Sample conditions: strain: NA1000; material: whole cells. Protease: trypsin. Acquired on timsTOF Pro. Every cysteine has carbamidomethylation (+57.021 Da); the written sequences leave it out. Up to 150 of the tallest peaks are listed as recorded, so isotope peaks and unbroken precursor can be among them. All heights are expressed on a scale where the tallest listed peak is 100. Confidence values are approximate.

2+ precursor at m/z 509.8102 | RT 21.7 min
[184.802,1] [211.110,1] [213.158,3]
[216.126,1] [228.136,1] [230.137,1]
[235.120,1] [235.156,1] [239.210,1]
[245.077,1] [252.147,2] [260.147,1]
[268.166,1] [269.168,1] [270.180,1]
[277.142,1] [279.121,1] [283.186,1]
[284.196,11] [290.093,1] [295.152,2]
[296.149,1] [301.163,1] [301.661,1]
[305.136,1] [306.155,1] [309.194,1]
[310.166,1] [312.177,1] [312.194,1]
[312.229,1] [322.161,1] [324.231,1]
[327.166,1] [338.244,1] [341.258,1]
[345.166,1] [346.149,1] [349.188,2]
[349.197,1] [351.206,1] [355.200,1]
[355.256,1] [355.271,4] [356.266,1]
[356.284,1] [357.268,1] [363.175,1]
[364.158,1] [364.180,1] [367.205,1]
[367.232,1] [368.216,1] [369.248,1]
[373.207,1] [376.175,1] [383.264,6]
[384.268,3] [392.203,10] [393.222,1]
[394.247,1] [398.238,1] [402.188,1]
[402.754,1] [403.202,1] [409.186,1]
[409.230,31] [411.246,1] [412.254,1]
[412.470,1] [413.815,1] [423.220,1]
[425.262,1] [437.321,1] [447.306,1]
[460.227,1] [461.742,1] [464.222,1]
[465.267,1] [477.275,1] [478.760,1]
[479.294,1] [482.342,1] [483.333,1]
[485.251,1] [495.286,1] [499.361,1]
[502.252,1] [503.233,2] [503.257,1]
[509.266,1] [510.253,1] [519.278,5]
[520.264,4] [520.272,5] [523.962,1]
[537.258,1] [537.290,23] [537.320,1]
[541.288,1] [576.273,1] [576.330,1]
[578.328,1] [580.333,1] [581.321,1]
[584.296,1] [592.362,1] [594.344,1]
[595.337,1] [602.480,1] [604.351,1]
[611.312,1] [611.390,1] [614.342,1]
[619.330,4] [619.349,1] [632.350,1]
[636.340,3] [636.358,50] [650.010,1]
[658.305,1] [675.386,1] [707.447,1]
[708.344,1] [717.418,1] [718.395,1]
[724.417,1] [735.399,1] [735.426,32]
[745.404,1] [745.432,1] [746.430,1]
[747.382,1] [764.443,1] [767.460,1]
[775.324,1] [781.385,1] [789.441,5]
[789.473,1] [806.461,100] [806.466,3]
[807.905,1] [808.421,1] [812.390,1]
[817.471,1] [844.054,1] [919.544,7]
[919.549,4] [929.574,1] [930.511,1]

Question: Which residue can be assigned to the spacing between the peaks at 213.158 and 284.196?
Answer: Gap of 71.038 observed, consistent with residue mass 71.037 for alanine (A).

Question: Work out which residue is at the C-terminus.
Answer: That is arginine (R).

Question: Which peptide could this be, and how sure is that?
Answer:
- VIAVVQPHR: 99%

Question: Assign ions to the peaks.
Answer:
  213.158 b2
  228.136 int(VQ)
  235.120 int(PH)
  270.180 int(AVV)
  284.196 b3
  295.152 y2-NH3
  310.166 y5-NH3^2+
  312.177 y2
  355.271 a4
  363.175 int(QPH)
  364.180 int(QPH) isotope
  368.216 y6^2+
  383.264 b4
  384.268 b4 isotope
  392.203 y3-NH3
  398.238 int(AVVQ)
  409.230 y3
  519.278 y4-H2O
  520.264 y4-NH3
  537.290 y4
  619.330 y5-NH3
  636.358 y5
  707.447 b7
  718.395 y6-NH3
  735.426 y6
  789.441 y7-NH3
  806.461 y7
  919.549 y8